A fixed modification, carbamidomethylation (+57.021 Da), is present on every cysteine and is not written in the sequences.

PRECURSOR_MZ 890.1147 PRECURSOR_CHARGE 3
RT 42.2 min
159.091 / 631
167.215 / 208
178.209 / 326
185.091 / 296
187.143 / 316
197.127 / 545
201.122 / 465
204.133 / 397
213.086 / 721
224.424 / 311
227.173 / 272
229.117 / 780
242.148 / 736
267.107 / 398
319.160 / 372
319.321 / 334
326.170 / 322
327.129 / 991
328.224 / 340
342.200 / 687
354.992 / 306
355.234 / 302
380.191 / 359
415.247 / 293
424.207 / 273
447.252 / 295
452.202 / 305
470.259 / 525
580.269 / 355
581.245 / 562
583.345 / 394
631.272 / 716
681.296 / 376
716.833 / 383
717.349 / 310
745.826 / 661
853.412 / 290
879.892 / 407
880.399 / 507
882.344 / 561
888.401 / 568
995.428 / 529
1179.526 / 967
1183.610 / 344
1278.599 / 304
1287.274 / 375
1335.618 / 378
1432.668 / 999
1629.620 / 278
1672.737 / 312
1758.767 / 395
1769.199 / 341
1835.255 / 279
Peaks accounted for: a2 (201.122); y2 (204.133); b2 (229.117); y3 (319.160); internal-LPD (326.170); internal-PDN (327.129); internal-ILT (328.224); b3 (342.200); internal-LQI (355.234); y4 (447.252); b4 (470.259); internal-PDNPGV (580.269); b5 (583.345); y12(2+) (716.833); y15(2+) (879.892); y15(2+) M+1 (880.399); y7 (888.401); y9 (1179.526); y10 (1278.599); y11 (1335.618); y12 (1432.668); y15 (1758.767)
Call: LDLQILTLPDNPGVYQYYDKDGK
Probability correct: 0.99
Elemental formula: C122H186N28O39 | Monoisotopic mass: 2667.3432 Da | Precursor error: -7.8 ppm | Share of listed intensity explained: 47% | Backbone bonds with an ion: 13 of 22 | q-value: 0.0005 | Order taken from the database: L1-D2, L6-L8, P9-N11, Y15-Q16, Y17-D19, G22-K23

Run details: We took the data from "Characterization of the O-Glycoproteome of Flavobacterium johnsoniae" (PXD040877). In terms of species, the sample is from Flavobacterium johnsoniae UW101. The sample: strain: UW101; material: soluble fraction; extract: SDS-PAGE gel bands, trypsin digest. Proteins were digested with trypsin. Mass spectrometer used: Orbitrap Fusion Lumos.